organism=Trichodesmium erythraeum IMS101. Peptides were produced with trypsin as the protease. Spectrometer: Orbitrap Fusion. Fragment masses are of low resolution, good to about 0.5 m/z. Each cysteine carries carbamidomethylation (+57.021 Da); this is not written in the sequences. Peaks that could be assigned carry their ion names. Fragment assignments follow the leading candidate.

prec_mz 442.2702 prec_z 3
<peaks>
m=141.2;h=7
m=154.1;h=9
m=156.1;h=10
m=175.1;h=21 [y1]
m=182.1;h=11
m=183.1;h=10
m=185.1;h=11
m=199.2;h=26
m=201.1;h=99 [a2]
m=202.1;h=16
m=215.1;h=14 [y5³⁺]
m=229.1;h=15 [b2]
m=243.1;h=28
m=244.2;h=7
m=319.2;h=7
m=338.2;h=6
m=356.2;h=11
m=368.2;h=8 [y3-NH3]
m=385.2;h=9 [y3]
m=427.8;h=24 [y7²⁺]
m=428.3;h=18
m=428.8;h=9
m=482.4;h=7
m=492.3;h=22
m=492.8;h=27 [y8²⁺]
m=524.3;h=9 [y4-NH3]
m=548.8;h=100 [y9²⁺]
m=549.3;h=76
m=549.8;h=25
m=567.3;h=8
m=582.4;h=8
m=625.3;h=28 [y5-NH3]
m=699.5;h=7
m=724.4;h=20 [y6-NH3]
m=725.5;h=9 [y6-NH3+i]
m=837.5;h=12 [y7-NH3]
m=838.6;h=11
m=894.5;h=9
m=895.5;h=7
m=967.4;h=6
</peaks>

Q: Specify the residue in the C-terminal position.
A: R (arginine).

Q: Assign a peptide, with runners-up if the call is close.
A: DILELVTRPLR, confident, 99%

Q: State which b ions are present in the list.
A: b2.

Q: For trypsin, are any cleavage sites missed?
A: It has none.